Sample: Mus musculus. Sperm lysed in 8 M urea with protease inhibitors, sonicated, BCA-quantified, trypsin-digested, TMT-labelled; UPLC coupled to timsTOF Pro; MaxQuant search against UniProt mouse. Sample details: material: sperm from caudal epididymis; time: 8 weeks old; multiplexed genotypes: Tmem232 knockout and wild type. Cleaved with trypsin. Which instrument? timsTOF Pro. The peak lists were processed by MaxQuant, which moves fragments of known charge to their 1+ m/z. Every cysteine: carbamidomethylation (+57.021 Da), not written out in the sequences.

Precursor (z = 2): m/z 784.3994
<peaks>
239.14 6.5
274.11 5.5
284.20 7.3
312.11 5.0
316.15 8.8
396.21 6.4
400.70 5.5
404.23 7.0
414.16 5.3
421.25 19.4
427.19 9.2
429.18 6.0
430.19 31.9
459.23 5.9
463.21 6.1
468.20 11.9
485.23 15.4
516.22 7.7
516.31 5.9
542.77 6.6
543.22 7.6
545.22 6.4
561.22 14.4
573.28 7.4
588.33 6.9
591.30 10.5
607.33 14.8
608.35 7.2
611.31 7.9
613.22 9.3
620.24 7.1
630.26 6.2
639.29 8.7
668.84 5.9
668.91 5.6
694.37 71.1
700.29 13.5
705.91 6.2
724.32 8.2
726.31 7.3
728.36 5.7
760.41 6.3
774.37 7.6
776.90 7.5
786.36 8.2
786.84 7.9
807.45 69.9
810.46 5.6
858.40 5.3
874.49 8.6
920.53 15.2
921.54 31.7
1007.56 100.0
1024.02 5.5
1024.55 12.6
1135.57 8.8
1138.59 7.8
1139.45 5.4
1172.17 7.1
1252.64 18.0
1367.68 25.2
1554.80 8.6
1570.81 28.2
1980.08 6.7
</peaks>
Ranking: {"TVDNMSIISWFVR": "near certain"}
Formula: C71H110N18O20S
Theoretical neutral mass: 1566.7864 Da
Explained intensity: 45%
Backbone bonds with an ion: 8 of 12
Species: Mus musculus
Peaks accounted for:
<peaks>
239.14 6.5 "?"
274.11 5.5 "SW internal"
284.20 7.3 "?"
312.11 5.0 "?"
316.15 8.8 "b3"
396.21 6.4 "?"
400.70 5.5 "?"
404.23 7.0 "y6++"
414.16 5.3 "?"
421.25 19.4 "y3"
427.19 9.2 "?"
429.18 6.0 "?"
430.19 31.9 "b4"
459.23 5.9 "?"
463.21 6.1 "?"
468.20 11.9 "?"
485.23 15.4 "?"
516.22 7.7 "?"
516.31 5.9 "?"
542.77 6.6 "?"
543.22 7.6 "b5-H2O"
545.22 6.4 "?"
561.22 14.4 "?"
573.28 7.4 "?"
588.33 6.9 "?"
591.30 10.5 "?"
607.33 14.8 "y4"
608.35 7.2 "?"
611.31 7.9 "?"
613.22 9.3 "?"
620.24 7.1 "?"
630.26 6.2 "b6-H2O"
639.29 8.7 "?"
668.84 5.9 "?"
668.91 5.6 "?"
694.37 71.1 "y5"
700.29 13.5 "?"
705.91 6.2 "?"
724.32 8.2 "?"
726.31 7.3 "?"
728.36 5.7 "?"
760.41 6.3 "?"
774.37 7.6 "?"
776.90 7.5 "?"
786.36 8.2 "?"
786.84 7.9 "?"
807.45 69.9 "y6"
810.46 5.6 "?"
858.40 5.3 "?"
874.49 8.6 "?"
920.53 15.2 "y7"
921.54 31.7 "?"
1007.56 100.0 "y8"
1024.02 5.5 "?"
1024.55 12.6 "?"
1135.57 8.8 "?"
1138.59 7.8 "?"
1139.45 5.4 "?"
1172.17 7.1 "?"
1252.64 18.0 "y10"
1367.68 25.2 "?"
1554.80 8.6 "?"
1570.81 28.2 "?"
1980.08 6.7 "?"
</peaks>